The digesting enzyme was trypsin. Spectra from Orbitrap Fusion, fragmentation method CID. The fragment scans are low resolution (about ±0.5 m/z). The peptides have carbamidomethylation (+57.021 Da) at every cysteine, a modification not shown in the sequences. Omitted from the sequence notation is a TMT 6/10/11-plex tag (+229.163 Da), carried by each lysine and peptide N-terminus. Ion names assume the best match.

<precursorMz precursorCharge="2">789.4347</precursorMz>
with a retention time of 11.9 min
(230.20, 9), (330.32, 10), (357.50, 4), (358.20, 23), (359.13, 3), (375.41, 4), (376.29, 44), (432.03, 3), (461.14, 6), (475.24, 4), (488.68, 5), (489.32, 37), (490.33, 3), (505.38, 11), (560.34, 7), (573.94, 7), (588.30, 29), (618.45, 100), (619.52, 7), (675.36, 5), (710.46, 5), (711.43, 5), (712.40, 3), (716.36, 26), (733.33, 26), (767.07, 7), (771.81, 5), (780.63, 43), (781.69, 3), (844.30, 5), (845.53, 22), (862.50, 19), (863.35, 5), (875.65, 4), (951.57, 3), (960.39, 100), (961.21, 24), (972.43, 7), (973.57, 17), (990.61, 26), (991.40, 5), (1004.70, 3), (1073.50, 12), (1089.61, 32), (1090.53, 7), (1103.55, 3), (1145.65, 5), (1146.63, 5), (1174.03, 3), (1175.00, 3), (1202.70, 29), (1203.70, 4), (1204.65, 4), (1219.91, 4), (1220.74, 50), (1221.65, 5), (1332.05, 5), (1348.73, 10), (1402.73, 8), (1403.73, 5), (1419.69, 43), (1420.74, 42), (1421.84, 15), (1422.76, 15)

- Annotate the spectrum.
  376.29 is y1 +K; 505.38 is y2 +E; 618.45 is y3 +L; 733.33 is y4 +D; 862.50 is y5 +E; 432.03 is y5++; 990.61 is y6 +Q; 1089.61 is y7 +V; 1220.74 is y8 +M; 358.20 is b1 +Q; 489.32 is b2 +M; 588.30 is b3 +V; 716.36 is b4 +Q; 845.53 is b5 +E; 960.39 is b6 +D; 1073.50 is b7 +L; 1202.70 is b8 +E; 972.43 is y6-H2O; 973.57 is y6-NH3; 330.32 is a1; 560.34 is a3; 780.63 is p-H2O++; 359.13 is b1 iso1; 490.33 is b2 iso1; 619.52 is y3 iso1; 863.35 is y5 iso1; 961.21 is b6 iso1; 1090.53 is y7 iso1; 1221.65 is y8 iso1

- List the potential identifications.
  QMVQEDLEK - 0.99